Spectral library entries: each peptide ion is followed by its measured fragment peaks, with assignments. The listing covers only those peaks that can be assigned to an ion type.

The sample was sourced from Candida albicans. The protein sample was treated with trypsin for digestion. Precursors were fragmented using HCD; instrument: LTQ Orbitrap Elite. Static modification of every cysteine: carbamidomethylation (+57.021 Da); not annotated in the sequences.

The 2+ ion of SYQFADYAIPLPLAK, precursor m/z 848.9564
m=101.072;h=74 (immonium Q)
m=120.082;h=76 (immonium F)
m=129.103;h=35 (y1-H2O)
m=130.087;h=16 (y1-NH3)
m=136.077;h=92 (immonium Y)
m=147.114;h=33 (y1)
m=183.151;h=42 (int IP-CO)
m=200.141;h=13 (y2-H2O)
m=201.125;h=19 (y2-NH3)
m=211.145;h=38 (int IP)
m=218.151;h=19 (y2)
m=223.109;h=69 (a2)
m=248.140;h=10 (int QF-CO)
m=251.104;h=31 (b2)
m=276.135;h=11 (int QF)
m=282.183;h=25 (int AIP)
m=292.130;h=11 (int YQ)
m=350.137;h=12 (int ADY)
m=379.164;h=27 (b3)
m=428.290;h=100 (y4)
m=492.322;h=12 (int PLPLA)
m=638.428;h=86 (y6)
m=751.514;h=16 (y7)
m=822.551;h=12 (y8)
m=1100.641;h=13 (y10)
m=1171.685;h=13 (y11)
m=1318.750;h=10 (y12)
Confidence: 99%

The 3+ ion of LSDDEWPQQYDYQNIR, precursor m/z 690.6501
m=101.072;h=52 (immonium Q)
m=102.056;h=39 (immonium E)
m=136.077;h=100 (immonium Y)
m=159.092;h=40 (immonium W)
m=173.130;h=40 (a2)
m=175.120;h=54 (y1)
m=201.125;h=31 (b2)
m=354.178;h=23 (int PQQ)
m=402.249;h=13 (y3)
m=530.310;h=16 (y4)
m=693.373;h=40 (y5)
m=746.299;h=15 (b6)
m=808.399;h=33 (y6)
m=971.462;h=33 (y7)
m=1082.505;h=13 (y8-NH3)
m=1099.528;h=25 (y8)
Confidence: 99%

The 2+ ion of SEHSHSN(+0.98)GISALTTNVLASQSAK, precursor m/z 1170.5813
m=110.072;h=73 (immonium H)
m=129.103;h=47 (y1-H2O)
m=147.114;h=27 (y1)
m=305.184;h=57 (y3)
m=354.144;h=44 (b3)
m=416.217;h=22 (y4-NH3)
m=433.244;h=35 (y4)
m=441.177;h=50 (b4)
m=520.277;h=100 (y5)
m=550.242;h=30 (a5)
m=578.238;h=51 (b5)
m=591.313;h=96 (y6)
m=665.268;h=29 (b6)
m=704.404;h=70 (y7)
m=780.296;h=67 (b7)
m=818.893;h=26 (b16++)
m=875.430;h=21 (b17++)
m=922.404;h=38 (a9)
m=950.389;h=66 (b9)
m=1062.535;h=28 (y21++)
m=1108.467;h=27 (b11)
m=1119.612;h=34 (y11)
m=1161.581;h=27 (parent-H2O++)
m=1162.087;h=72 (parent-NH3++)
m=1221.553;h=31 (b12)
m=1232.681;h=21 (y12)
m=1303.726;h=24 (y13)
m=1390.755;h=67 (y14)
m=1537.712;h=21 (b15)
m=1560.885;h=22 (y16)
m=1636.773;h=24 (b16)
m=1749.858;h=18 (b17)
m=1762.920;h=37 (y18)
Confidence: 99%

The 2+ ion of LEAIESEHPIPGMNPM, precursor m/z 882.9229
m=104.054;h=6 (immonium M)
m=110.072;h=20 (immonium H)
m=215.140;h=30 (a2)
m=243.135;h=27 (b2)
m=247.113;h=100 (y2)
m=314.174;h=16 (b3)
m=348.203;h=5 (int HPI)
m=361.156;h=8 (y3)
m=400.169;h=17 (int PGMN)
m=646.272;h=19 (y6)
m=909.436;h=18 (b8)
m=1006.492;h=8 (b9)
m=1091.574;h=9 (a10)
m=1119.580;h=17 (b10)
m=1273.643;h=6 (b12)
m=1404.697;h=7 (b13)
m=1518.740;h=15 (b14)
m=1519.745;h=16 (b14 isotope)
Confidence: 99%